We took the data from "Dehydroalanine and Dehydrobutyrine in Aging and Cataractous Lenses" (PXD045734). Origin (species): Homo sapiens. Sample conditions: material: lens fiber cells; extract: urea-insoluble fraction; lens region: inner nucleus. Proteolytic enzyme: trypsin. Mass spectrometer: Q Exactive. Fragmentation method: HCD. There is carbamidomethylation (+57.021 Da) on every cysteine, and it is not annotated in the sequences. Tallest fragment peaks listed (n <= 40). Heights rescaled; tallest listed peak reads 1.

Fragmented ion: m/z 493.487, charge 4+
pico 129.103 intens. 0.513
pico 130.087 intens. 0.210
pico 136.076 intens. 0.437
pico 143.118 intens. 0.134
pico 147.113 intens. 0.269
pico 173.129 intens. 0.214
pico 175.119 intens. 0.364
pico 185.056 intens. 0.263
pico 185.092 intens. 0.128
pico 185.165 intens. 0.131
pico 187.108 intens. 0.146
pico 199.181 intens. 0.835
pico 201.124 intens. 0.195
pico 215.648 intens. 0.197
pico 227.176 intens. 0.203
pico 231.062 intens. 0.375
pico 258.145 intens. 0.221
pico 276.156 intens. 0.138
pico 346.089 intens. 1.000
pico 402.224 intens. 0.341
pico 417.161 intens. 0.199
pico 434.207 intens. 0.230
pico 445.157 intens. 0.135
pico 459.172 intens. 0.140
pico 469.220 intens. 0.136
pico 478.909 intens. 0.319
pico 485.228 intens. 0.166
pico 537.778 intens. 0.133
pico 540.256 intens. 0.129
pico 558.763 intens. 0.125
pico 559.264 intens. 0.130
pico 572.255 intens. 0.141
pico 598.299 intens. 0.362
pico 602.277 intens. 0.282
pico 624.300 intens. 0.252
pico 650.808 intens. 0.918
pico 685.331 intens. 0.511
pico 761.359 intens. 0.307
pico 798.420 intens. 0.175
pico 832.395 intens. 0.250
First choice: IIDDDVPSFHAHGYQEK (prob. 99%)
Elemental formula: C88H127N23O29 | Theoretical neutral mass: 1969.9170 Da | Explained intensity: 68% | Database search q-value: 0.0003 | Organism: Homo sapiens | Neutral mass: 1969.919 Da | Peptide ends: one end was not made by the enzyme | Order not fixed by the main ion series: G13-Q15
Annotated peaks: y1 = 147.11; y2 = 276.16; y5 = 624.30; y6 = 761.36; y7 = 832.40; y8^2+ = 485.23; y9^2+ = 558.76; y10^2+ = 602.28; y11^2+ = 650.81; y11^3+ = 434.21; b2 = 227.18; b5 = 572.26; y1-18 = 129.10; y1-17 = 130.09; y2-18 = 258.15; a2 = 199.18; internal-PS = 185.09; internal-DD = 231.06; internal-DDD = 346.09; internal-DDDV = 445.16; internal-IDDD = 459.17; internal-PSFH = 469.22; internal-PSFHA = 540.26; immonium Y = 136.08; y9^2+ iso1 = 559.26